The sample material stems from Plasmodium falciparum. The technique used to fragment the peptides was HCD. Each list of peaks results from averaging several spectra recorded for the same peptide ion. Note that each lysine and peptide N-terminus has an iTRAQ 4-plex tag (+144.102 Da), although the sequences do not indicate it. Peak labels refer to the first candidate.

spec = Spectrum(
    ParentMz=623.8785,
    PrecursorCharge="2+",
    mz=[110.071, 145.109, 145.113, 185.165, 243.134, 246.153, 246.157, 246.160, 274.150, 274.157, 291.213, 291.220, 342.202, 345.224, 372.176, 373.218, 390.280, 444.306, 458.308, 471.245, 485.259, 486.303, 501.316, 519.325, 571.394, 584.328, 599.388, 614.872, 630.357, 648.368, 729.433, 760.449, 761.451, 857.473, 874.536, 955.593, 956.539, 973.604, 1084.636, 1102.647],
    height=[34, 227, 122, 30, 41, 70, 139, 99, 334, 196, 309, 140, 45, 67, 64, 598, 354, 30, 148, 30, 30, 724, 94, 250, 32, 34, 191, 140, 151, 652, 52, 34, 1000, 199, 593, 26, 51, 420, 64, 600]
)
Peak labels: y1 +K at 291.213 | y2 +V at 390.280 | y3 +E at 519.325 | y4 +E at 648.368 | y5 +I at 761.451 | y6 +I at 874.536 | y7 +V at 973.604 | b1 +E at 274.150 | b2 +V at 373.218 | b3 +I at 486.303 | b4 +I at 599.388 | b6 +EE at 857.473 | b7 +V at 956.539 | y3-H2O at 501.316 | y4-H2O at 630.357 | y7-H2O at 955.593 | a1 at 246.157 | a2 at 345.224 | a3 at 458.308 | a4 at 571.394 | precursor-H2O^2+ at 614.872 | internal-IE at 243.134 | internal-IEE at 372.176 | internal-IEEV at 471.245 | internal-IIEE at 485.259 | whole tag at 145.109
Top hit: EVIIEEVK
Certainty: almost certain, 99%
Elemental formula: C51[13C]6H99N11[15N]2O17
Calculated monoisotopic mass: 1245.7424 Da
Intensity explained: 82%
Bond coverage: 7 of 7
Residues whose order the peaks leave open: none